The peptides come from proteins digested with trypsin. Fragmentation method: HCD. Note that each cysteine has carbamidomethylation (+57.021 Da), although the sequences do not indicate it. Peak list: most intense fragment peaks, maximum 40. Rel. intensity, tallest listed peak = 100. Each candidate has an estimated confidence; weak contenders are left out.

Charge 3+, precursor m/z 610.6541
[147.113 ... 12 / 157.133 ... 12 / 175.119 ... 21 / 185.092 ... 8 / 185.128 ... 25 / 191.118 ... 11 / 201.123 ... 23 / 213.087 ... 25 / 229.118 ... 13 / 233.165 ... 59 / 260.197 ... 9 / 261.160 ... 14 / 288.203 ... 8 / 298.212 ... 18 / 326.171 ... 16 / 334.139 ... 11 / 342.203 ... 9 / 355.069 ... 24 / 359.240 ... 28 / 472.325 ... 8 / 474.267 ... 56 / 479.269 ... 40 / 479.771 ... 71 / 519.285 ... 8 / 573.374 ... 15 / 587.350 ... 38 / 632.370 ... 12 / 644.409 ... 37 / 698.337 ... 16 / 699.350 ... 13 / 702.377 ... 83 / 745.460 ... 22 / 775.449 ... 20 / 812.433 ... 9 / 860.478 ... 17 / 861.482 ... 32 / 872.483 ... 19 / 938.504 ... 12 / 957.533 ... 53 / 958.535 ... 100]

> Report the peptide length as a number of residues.
17 amino acid residues.

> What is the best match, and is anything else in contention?
1. LALLDETDSGLDIDALR: 0.99

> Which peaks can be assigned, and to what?
157.13 → a2
175.12 → y1
185.13 → b2
288.20 → y2
298.21 → b3
342.20 → internal LLD
359.24 → y3
474.27 → y4
587.35 → y5
702.38 → y6
872.48 → y8

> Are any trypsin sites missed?
No, none.

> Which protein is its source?
Fe-S cluster assembly ATPase SufC (B9G79_17380, A0A1Z3NCL9, Bdellovibrio bacteriovorus), residues 172 to 188; it is shared, with other genes numbering 1.

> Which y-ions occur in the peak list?
y1, y2, y3, y4, y5, y6 and y8.